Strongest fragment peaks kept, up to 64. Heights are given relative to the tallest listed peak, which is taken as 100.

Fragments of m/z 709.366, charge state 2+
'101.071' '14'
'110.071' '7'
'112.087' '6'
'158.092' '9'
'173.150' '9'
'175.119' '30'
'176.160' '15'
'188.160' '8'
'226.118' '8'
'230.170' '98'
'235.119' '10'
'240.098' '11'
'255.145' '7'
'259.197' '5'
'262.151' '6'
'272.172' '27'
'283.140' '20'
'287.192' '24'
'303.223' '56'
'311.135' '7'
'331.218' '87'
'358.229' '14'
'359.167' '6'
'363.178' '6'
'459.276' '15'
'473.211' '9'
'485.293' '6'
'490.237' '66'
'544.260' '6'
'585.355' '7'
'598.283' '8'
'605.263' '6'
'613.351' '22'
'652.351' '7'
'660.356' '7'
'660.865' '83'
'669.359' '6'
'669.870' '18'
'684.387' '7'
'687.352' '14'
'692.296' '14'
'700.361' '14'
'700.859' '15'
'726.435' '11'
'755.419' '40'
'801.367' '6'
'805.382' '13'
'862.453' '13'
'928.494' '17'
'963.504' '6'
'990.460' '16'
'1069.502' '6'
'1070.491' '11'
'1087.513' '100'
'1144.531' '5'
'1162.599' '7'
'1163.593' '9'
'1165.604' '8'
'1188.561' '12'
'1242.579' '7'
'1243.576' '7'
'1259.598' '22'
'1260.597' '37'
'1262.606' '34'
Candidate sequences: {"(+229.16)-TPGQLSDNNSR": 0.99}
Elemental formula: C54[13C]4H97N18[15N]O22
Calculated monoisotopic mass: 1416.7160 Da
Matched intensity: 56%
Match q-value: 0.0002
From protein: Similar to Vacuolar protein sorting 26 homolog (VPS26 protein homolog), isoform CRA_a (Vps26b, M0R4K2)
Protein positions: 325-335
Measured neutral mass: 1416.717 Da
Residues the ladder does not order: none
Explained peaks:
'101.071' '14' (imm. Q)
'110.071' '7' (n/a)
'112.087' '6' (imm. R-NH3)
'158.092' '9' (y1-NH3)
'173.150' '9' (n/a)
'175.119' '30' (y1)
'176.160' '15' (n/a)
'188.160' '8' (n/a)
'226.118' '8' (n/a)
'230.170' '98' (intact tag)
'235.119' '10' (n/a)
'240.098' '11' (n/a)
'255.145' '7' (n/a)
'259.197' '5' (n/a)
'262.151' '6' (y2)
'272.172' '27' (n/a)
'283.140' '20' (int PGQ)
'287.192' '24' (n/a)
'303.223' '56' (a1)
'311.135' '7' (n/a)
'331.218' '87' (b1)
'358.229' '14' (n/a)
'359.167' '6' (y3-NH3)
'363.178' '6' (n/a)
'459.276' '15' (n/a)
'473.211' '9' (y4-NH3)
'485.293' '6' (b3)
'490.237' '66' (y4)
'544.260' '6' (y10(2+))
'585.355' '7' (a4)
'598.283' '8' (int PGQLSD)
'605.263' '6' (y5)
'613.351' '22' (b4)
'652.351' '7' (n/a)
'660.356' '7' (n/a)
'660.865' '83' (n/a)
'669.359' '6' (n/a)
'669.870' '18' (n/a)
'684.387' '7' (n/a)
'687.352' '14' (n/a)
'692.296' '14' (y6)
'700.361' '14' (precursor-H2O(2+))
'700.859' '15' (precursor-NH3(2+))
'726.435' '11' (b5)
'755.419' '40' (n/a)
'801.367' '6' (n/a)
'805.382' '13' (y7)
'862.453' '13' (n/a)
'928.494' '17' (b7)
'963.504' '6' (n/a)
'990.460' '16' (y9)
'1069.502' '6' (y10-H2O)
'1070.491' '11' (y10-NH3)
'1087.513' '100' (y10)
'1144.531' '5' (n/a)
'1162.599' '7' (n/a)
'1163.593' '9' (n/a)
'1165.604' '8' (n/a)
'1188.561' '12' (n/a)
'1242.579' '7' (n/a)
'1243.576' '7' (n/a)
'1259.598' '22' (n/a)
'1260.597' '37' (n/a)
'1262.606' '34' (n/a)

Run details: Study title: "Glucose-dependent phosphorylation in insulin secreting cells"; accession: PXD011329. The analysed material came from Rattus norvegicus. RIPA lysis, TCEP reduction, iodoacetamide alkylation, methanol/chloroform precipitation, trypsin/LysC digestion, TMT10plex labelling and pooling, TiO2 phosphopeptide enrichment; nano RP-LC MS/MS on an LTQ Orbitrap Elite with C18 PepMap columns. Experimental condition: strain: INS-1E; material: cell lysate; medium: Krebs-Ringer bicarbonate HEPES buffer; extract: TiO2 phosphopeptide-enriched; multiplexed conditions: high glucose 16.7 mM and low glucose 2.5 mM at 5, 30 and 60 min. The peptides come from proteins digested with trypsin. Instrument = LTQ Orbitrap Elite.